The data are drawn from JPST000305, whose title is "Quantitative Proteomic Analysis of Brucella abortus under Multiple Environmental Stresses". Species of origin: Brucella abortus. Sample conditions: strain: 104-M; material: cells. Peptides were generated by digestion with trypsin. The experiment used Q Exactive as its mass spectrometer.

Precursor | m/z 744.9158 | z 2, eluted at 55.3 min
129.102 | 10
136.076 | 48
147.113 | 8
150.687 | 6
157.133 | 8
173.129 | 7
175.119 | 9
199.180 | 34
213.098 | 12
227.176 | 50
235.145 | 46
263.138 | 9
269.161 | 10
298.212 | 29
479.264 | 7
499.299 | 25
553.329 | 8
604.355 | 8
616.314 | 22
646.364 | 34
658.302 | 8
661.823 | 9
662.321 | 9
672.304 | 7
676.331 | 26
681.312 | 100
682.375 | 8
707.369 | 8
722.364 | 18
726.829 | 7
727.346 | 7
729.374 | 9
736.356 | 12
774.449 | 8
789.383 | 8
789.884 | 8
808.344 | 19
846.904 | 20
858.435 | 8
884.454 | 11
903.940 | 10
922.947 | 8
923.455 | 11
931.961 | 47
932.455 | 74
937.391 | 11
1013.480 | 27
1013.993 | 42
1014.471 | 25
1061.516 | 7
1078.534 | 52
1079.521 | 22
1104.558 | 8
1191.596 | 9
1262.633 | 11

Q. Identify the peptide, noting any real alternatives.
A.
1. LLAIGYIEHGQFK - 0.99

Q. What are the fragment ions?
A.
129.102	y1-H2O
136.076	imm. Y
147.113	y1
199.180	a2
227.176	b2
298.212	b3
479.264	y4
616.314	y5
727.346	y6-H2O
858.435	y7
1061.516	y9-NH3
1078.534	y9
1191.596	y10
1262.633	y11

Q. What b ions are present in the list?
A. b2 and b3.

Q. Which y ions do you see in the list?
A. y1, y4, y5, y7, y9, y10 and y11.

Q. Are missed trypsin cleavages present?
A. Zero missed sites.

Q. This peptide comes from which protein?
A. tRNA pseudouridine synthase B (truB, Q57A98), residues 304 to 316.